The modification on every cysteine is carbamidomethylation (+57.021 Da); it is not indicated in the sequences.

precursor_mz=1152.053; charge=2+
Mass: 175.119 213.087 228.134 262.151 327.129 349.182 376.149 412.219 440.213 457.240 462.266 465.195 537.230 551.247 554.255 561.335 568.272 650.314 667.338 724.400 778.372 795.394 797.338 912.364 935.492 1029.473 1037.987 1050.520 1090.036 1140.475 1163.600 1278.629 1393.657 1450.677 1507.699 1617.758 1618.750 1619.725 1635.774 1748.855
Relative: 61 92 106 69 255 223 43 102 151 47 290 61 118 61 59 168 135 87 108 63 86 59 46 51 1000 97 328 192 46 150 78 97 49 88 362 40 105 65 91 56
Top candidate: LNPDNLQGGDDLDPNYVLSSR isolated at M+1
Match probability: 90%
Other possibilities: n/a
Mods: none
Elemental formula: C97H152N28O37
Explained intensity: 88%
Bonds covered: 17 of 20
Protein match: Creatine kinase B-type (CKB, P12277)
Stretches of unproven order: L1-N2, P3-D4, P14-N15
Labelled peaks: y1 175.119, int. PD 213.087, b2 228.134, y2 262.151, int. NPD 327.129, y3 349.182, a4 412.219, b4 440.213, y4 462.266, b5-NH3 537.230, b5 554.255, y5 561.335, int. PDNLQ 568.272, b6-NH3 650.314, b6 667.338, y6 724.400, b7-NH3 778.372, b7 795.394, y8 935.492, y19-NH3++ 1029.473, y19++ 1037.987, y9 1050.520, y10 1163.600, y11 1278.629, y12 1393.657, y13 1450.677, y14 1507.699, y15-H2O 1617.758, y15-H2O isotope 1618.750, y16 1748.855

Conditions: Species of origin: Homo sapiens. The method of fragmentation was HCD.